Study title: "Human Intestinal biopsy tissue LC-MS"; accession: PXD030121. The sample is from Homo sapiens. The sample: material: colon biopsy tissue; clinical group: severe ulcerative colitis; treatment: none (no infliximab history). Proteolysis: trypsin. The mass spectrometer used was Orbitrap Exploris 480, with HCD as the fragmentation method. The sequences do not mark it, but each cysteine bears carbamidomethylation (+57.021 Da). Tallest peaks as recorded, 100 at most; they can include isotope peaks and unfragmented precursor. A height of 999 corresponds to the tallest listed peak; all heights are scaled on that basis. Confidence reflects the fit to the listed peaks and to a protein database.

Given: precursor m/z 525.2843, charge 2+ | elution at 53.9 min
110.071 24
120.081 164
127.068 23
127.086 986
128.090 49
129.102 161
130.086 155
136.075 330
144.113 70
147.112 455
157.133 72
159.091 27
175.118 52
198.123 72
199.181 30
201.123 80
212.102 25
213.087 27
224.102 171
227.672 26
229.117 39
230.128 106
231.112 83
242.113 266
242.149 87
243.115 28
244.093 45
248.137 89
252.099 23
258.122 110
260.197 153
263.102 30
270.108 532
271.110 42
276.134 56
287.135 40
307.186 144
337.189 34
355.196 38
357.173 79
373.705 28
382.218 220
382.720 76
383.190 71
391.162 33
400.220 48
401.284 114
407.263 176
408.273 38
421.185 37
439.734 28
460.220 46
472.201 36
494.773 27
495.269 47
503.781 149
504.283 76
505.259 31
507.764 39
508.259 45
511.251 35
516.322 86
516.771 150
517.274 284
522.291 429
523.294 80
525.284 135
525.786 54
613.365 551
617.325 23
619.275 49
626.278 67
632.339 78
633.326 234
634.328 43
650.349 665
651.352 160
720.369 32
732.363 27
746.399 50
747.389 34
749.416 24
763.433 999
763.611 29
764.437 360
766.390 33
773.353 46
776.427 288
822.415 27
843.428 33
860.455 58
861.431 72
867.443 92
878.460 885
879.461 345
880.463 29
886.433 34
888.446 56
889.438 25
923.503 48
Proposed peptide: DK(+43.01)IQDFLK (prob. 85%); or other (prob. 15%)
Modifications: carbamylation on K2; Molecular formula: C47H76N12O15; Mass error: -1.2 ppm; Matched intensity: 48%; Bond coverage: 6 of 7; Residues whose order the peaks leave open: D1-K2
Peak labels: y6 (763.433), y5 (650.349), b2-NH3 (270.108), y1 (147.112), y4 (522.291), y6 13C (764.437), y5-NH3 (633.326), y6 2+ (382.218), y3 (407.263), immonium F (120.081), y1-H2O (129.102), y5 13C (651.352), y1-NH3 (130.086), y2 (260.197), precursor-NH3 2+ (516.771), precursor 2+ (525.284), internal IQ (242.149), y4 13C (523.294), y5-H2O (632.339), y6 2+ 13C (382.720), y4-H2O (504.283), b3-NH3 (383.190), b5-NH3 (626.278), precursor 2+ 13C (525.786), y6-NH3 (746.399), b3 (400.220), b6-NH3 (773.353), internal QD (244.093), y5-NH3 13C (634.328), b2-NH3 13C (271.110), b2 (287.135), b4-NH3 (511.251), b7-NH3 (886.433), internal QDF (391.162), y4-NH3 (505.259), internal DF (263.102), y6-NH3 2+ (373.705)